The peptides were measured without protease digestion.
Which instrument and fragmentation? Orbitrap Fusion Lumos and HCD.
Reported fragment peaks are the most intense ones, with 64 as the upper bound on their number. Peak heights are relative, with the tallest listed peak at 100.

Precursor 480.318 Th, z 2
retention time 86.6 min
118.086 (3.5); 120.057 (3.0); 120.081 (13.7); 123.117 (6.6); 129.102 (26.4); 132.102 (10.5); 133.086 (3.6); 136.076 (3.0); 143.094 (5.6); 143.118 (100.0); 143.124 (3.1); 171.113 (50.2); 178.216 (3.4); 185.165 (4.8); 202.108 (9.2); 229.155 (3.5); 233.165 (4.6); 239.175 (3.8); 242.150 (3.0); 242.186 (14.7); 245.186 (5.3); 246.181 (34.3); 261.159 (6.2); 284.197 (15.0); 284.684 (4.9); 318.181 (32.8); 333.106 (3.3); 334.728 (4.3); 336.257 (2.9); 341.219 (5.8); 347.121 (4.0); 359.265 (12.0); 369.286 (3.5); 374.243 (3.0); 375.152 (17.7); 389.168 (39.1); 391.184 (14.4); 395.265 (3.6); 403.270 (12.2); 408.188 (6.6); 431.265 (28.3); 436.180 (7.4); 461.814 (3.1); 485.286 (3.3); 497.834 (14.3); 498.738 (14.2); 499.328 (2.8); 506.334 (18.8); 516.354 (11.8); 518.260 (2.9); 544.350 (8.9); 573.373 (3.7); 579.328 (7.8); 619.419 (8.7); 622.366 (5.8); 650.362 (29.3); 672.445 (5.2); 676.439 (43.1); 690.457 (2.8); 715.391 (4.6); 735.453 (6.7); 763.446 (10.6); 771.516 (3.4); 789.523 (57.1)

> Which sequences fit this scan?
AVLGIFLKV (confidence 0.99)

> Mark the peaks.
{"118.086": "y1", "120.081": "F immonium", "143.118": "a2", "171.113": "b2", "229.155": "y2-NH3", "233.165": "internal-IF-CO", "242.186": "internal-LK", "246.181": "y2", "261.159": "internal-IF", "284.197": "b3", "318.181": "internal-GIF", "341.219": "b4", "359.265": "y3", "374.243": "internal-IFL", "395.265": "y7²⁺", "431.265": "internal-LGIF", "506.334": "y4", "619.419": "y5", "676.439": "y6", "789.523": "y7"}

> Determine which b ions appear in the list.
b2, b3 and b4.

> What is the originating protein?
Carbonic anhydrase 2 (CA2, P00918), residues 141 to 149.

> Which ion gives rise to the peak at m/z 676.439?
m/z 676.439 corresponds to y6, i.e. the last 6 residues (GIFLKV), charge 1+.

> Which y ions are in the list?
y1, y2, y3, y4, y5, y6 and y7.